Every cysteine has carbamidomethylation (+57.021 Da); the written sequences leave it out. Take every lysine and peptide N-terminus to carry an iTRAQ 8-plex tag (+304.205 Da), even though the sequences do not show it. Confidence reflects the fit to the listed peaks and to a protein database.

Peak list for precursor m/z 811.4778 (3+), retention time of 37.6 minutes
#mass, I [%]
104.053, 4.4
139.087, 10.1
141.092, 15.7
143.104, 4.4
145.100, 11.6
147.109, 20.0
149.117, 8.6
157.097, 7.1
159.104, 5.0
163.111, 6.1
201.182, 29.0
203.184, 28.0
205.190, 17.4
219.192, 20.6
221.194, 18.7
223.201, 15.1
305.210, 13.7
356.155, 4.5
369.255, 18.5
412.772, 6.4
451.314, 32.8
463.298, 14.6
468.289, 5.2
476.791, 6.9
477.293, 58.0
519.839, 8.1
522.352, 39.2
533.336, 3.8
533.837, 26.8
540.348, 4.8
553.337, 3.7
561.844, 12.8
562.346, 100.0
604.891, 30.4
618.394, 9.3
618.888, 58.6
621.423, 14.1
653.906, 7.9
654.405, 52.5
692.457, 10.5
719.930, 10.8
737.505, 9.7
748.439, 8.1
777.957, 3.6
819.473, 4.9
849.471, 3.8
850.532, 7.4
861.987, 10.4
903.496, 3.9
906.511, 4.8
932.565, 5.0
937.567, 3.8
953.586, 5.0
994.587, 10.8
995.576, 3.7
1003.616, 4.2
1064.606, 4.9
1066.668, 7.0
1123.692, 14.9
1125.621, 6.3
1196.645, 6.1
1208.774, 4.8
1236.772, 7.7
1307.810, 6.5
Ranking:
#1 KSEIGIAMGSGTAVAK (confidence 99%)
Modified residues: only the fixed ones
Precursor error: -5.0 ppm
Share of listed intensity explained: 62%
Bond coverage: 14 of 15
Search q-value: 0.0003
Neutral mass: 2431.412 Da
Order not shown by the fragments: G11-T12
Peak annotations: 104.053 is Imm-M, 305.210 is whole tag, 369.255 is b1²⁺, 412.772 is b2²⁺, 451.314 is y1, 468.289 is b3-H2O²⁺, 477.293 is b3²⁺, 522.352 is y2, 533.837 is b4²⁺, 553.337 is b5-H2O²⁺, 562.346 is b5²⁺, 618.888 is b6²⁺, 621.423 is y3, 654.405 is b7²⁺, 692.457 is y4, 719.930 is b8²⁺, 737.505 is b1, 748.439 is b9²⁺, 850.532 is y6, 861.987 is b12-H2O²⁺, 906.511 is b13²⁺, 937.567 is y7, 953.586 is b3, 994.587 is y8, 1066.668 is b4, 1123.692 is b5, 1125.621 is y9, 1196.645 is y10, 1208.774 is a6, 1236.772 is b6, 1307.810 is b7

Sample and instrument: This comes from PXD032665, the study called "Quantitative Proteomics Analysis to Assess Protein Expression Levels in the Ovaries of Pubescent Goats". Source organism: Capra hircus. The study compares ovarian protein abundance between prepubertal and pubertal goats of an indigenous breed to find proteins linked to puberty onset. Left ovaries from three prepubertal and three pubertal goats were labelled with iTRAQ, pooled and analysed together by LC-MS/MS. Sample conditions: strain: Anhui white goat; material: ovary; itraq mix: prepubertal and pubertal ovaries. Digestion: trypsin. Instrument for these spectra: Q Exactive HF.